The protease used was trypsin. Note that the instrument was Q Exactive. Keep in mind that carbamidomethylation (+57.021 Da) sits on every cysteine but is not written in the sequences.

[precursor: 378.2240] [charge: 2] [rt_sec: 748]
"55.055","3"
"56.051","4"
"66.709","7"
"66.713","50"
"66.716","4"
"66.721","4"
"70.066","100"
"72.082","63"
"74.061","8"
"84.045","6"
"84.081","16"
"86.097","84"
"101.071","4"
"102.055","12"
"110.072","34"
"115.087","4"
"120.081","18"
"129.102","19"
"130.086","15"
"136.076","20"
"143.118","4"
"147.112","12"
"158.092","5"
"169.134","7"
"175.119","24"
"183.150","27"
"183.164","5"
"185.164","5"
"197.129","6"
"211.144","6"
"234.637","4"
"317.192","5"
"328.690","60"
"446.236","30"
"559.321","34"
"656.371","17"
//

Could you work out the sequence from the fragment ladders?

Taking the precursor at m/z 378.2240 with its charge of 2+, we get a neutral mass of 754.433 Da.

y ladder, starting at 19.018 for water plus a proton, read from the C-terminus:
y1 175.119: +156.101 = R
y3 317.192: +142.073 = maybe A + A
y4 446.236: +129.044 = E
y5 559.321: +113.085 = L/I
y6 656.371: +97.050 = P
From the last y ion to the whole peptide (MH+): 99.07 = V

The steps fix VPLE(142.073 Da)R, where a mass stands for residues that they leave open. Each L may be isoleucine.

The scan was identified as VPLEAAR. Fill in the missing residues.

AA accounts for the 142.073 gap (calc. 142.074).
Whole peptide: calculated 754.434 Da, measured 754.433.

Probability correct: 99%
Annotated peaks: {"70.066": "imm. P", "86.097": "imm. L/I", "72.082": "imm. V", "328.690": "y6++", "559.321": "y5", "446.236": "y4", "183.150": "int PL-CO", "175.119": "y1", "656.371": "y6", "102.055": "imm. E", "169.134": "a2", "211.144": "int PL", "84.045": "imm. E-H2O", "197.129": "b2", "317.192": "y3", "158.092": "y1-NH3"}